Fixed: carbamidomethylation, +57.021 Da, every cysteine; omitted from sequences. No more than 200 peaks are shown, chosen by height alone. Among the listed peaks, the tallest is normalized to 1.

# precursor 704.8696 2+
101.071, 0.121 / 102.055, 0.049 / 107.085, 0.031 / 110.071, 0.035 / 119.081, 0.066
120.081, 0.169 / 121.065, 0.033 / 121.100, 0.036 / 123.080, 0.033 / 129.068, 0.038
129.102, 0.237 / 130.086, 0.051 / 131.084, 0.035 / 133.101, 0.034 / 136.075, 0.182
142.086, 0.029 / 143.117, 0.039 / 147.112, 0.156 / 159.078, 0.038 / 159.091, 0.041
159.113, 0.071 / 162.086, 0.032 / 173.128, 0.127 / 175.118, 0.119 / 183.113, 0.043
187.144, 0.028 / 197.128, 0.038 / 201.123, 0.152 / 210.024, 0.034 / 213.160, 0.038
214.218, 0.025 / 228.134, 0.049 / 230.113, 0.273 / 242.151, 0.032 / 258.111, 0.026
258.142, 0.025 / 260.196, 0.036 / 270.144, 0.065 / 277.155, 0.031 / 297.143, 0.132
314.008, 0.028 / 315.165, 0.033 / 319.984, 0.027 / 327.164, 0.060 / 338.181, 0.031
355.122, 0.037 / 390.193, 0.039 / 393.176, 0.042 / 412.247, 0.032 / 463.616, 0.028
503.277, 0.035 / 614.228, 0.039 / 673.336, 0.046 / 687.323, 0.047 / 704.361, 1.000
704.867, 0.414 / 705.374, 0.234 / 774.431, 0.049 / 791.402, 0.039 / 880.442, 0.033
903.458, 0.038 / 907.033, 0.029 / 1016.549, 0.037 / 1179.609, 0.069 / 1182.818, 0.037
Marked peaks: y1 at 147.11, y2 at 260.20, y4 at 503.28, y7 at 774.43, y8 at 903.46, y9 at 1016.55, y10 at 1179.61, b2 at 230.11, b3 at 393.18, y1-H2O at 129.10, y1-NH3 at 130.09, precursor^2 at 704.87, immonium Q at 101.07, immonium E at 102.06, immonium Y at 136.08, precursor^2+i at 705.37
Proposed sequence: TQYLEASIENLK [99%]
Monoisotopic mass: 1407.7246 Da
Cleavages seen: 7 of 11
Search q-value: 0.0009
Protein match: USP domain-containing protein (DDB_G0292046, Q54DT4)
Species: Dictyostelium discoideum
Measured neutral mass: 1407.725 Da
Order not shown by the fragments: T1-Q2, A6-I8, E9-N10

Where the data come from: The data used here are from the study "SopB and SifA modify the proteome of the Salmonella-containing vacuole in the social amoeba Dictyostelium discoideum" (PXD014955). Species in the dataset: Dictyostelium discoideum and Salmonella enterica subsp. enterica serovar Typhimurium str. 14028S. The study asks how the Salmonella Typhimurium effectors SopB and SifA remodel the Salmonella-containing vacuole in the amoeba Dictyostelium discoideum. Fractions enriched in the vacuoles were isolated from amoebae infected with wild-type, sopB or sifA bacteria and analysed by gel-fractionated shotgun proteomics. Conditions of this sample: fraction: gel slice 2. Enzyme: trypsin. The measurements used Q Exactive as the mass spectrometer and HCD for fragmentation.